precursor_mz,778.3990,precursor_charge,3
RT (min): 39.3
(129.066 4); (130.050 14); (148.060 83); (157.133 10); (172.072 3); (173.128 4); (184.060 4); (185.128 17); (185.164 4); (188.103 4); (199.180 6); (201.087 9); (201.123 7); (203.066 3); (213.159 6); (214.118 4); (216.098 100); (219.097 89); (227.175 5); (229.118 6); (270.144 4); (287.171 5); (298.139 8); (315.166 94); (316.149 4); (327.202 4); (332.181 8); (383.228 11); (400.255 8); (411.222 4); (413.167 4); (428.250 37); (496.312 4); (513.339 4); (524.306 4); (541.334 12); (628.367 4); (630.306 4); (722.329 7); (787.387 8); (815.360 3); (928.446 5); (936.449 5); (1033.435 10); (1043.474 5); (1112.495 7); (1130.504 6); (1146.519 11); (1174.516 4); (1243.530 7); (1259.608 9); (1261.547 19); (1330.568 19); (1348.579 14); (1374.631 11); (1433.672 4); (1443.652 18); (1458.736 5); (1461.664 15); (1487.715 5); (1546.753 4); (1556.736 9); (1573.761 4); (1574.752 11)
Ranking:
  TNVILSMDNNRSLDLDSIIAE (moderate, 75%)
  TNVILSMDNSRNLDLDSIIAE (very low, 15%)
More than one peptide fits the precursor and some of the fragments.
Measured neutral mass: 2332.175 Da
Annotated peaks (top candidate): 216.098: b(2), 315.166: b(3), 219.097: y(2), 148.060: y(1), 428.250: b(4), 185.128: internal IA, 130.050: y(1)-H2O, 541.334: b(5), 1574.752: y(14), 157.133: internal IA-CO, 1556.736: b(14)-NH3, 201.087: y(2)-H2O, 400.255: a(4), 787.387: b(14)(2+), 298.139: b(3)-NH3, 332.181: y(3), 201.123: internal LS, 199.180: internal IL-CO, 229.118: internal LD, 213.159: internal VI, 227.175: internal IL, 287.171: a(3), 936.449: b(17)-NH3(2+), 1458.736: b(13), 524.306: b(5)-NH3, 316.149: internal SLD, 185.164: internal VI-CO, 1573.761: b(14), 214.118: internal NV, 327.202: internal NVI, 173.128: internal LS-CO, 513.339: a(5), 188.103: a(2), 628.367: b(6), 411.222: b(4)-NH3, 203.066: internal DS

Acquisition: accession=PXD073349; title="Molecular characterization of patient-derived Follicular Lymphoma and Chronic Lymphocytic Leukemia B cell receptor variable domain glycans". Sample from Homo sapiens. Recorded for this sample: material: B cell receptor immunoglobulin (gel band); isotype: IgM. Protein digestion was performed with Glu-C. Mass spectrometer used: Orbitrap Exploris 480.